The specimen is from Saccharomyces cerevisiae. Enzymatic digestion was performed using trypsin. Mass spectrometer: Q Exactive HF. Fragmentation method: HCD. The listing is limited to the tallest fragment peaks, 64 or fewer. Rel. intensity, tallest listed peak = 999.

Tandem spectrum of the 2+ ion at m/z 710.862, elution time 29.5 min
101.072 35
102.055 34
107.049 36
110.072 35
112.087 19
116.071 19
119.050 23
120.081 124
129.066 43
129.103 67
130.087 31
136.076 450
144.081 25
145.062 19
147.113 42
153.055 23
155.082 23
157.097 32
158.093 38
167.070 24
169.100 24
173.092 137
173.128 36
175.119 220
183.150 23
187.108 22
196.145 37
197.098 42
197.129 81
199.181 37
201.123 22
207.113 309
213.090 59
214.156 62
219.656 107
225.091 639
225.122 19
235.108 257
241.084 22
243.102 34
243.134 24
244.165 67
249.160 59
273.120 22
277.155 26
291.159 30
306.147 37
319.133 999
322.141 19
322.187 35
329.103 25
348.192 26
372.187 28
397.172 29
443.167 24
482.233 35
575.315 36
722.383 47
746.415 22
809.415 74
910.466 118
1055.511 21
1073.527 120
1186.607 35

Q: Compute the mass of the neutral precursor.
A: In daltons, 1419.709, from (m/z − 1.00728) × 2.

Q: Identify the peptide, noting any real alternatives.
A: AYIYTSFSVVDR
Certainty: very strong

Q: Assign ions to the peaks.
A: Y immonium = 136.076, a2+ = 207.113, b2+ = 235.108, y1+ = 175.119, F immonium = 120.081, y9+ = 1073.527, y8+ = 910.466, y7+ = 809.415, y6+ = 722.383, y1-NH3+ = 158.093, y5+ = 575.315, y10+ = 1186.607, y3-NH3+ = 372.187, b3+ = 348.192, y2-NH3+ = 273.120, y9-H2O+ = 1055.511, R-NH3 immonium = 112.087, SFS internal = 322.141

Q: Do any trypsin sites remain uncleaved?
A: None were missed.

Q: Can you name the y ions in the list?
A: y1, y5, y6, y7, y8, y9 and y10.

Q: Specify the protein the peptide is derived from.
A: Threonine dehydratase, mitochondrial (ILV1, P00927), residues 439 to 450.